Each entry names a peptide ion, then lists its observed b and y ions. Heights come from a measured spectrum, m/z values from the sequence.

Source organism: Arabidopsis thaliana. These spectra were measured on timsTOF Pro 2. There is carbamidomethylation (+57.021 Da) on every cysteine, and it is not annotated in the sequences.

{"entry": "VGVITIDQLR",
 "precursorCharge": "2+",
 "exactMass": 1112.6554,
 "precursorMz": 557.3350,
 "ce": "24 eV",
 "mz_values": [256.1656, 369.2496, 416.2616, 470.2973, 531.2885, 644.3726, 698.4083, 745.4203, 826.4669, 858.5043, 939.5510, 957.5728, 1014.5942],
 "intensity_values": [10, 3, 6, 24, 17, 27, 11, 100, 14, 26, 11, 11, 11],
 "ann": ["b3", "b4", "y3", "b5", "y4", "y5", "b7", "y6", "b8", "y7", "b9", "y8", "y9"]}

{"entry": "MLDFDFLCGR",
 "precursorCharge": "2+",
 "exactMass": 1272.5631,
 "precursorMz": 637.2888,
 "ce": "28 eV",
 "mz_values": [245.1318, 360.1588, 392.1711, 505.2551, 652.3235, 767.3505, 769.3225, 882.4066, 914.4189, 1029.4458, 1142.5299],
 "intensity_values": [61, 70, 42, 58, 58, 91, 7, 47, 60, 100, 36],
 "ann": ["b2", "b3", "y3", "y4", "y5", "y6", "b6", "b7", "y7", "y8", "y9"]}

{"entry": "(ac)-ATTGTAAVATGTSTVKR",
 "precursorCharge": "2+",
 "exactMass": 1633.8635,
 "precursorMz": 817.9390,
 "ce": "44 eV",
 "mz_values": [303.2139, 474.2195, 545.2566, 590.3621, 616.2937, 691.4097, 715.3621, 748.4312, 786.3992, 849.4789, 920.5160, 1019.5844, 1090.6215, 1161.6586],
 "intensity_values": [54, 7, 56, 60, 52, 34, 67, 94, 63, 54, 100, 70, 82, 32],
 "ann": ["y2", "b5", "b6", "y5", "b7", "y6", "b8", "y7", "b9", "y8", "y9", "y10", "y11", "y12"]}

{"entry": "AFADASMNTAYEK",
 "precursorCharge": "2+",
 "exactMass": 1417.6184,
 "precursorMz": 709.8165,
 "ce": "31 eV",
 "mz_values": [219.1128, 290.1499, 405.1768, 439.2187, 476.2140, 510.2558, 563.2460, 611.3035, 725.3464, 856.3869, 909.3771, 943.4189, 980.4142, 1014.4561, 1129.4830, 1200.5201],
 "intensity_values": [92, 70, 88, 71, 92, 69, 90, 61, 50, 87, 100, 46, 24, 21, 59, 65],
 "ann": ["b2", "b3", "b4", "y3", "b5", "y4", "b6", "y5", "y6", "y7", "b9", "y8", "b10", "y9", "y10", "y11"]}

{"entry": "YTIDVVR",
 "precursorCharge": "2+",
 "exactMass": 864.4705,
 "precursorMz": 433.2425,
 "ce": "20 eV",
 "mz_values": [373.2558, 488.2827, 592.2977, 601.3668, 702.4145],
 "intensity_values": [47, 48, 33, 72, 100],
 "ann": ["y3", "y4", "b5", "y5", "y6"]}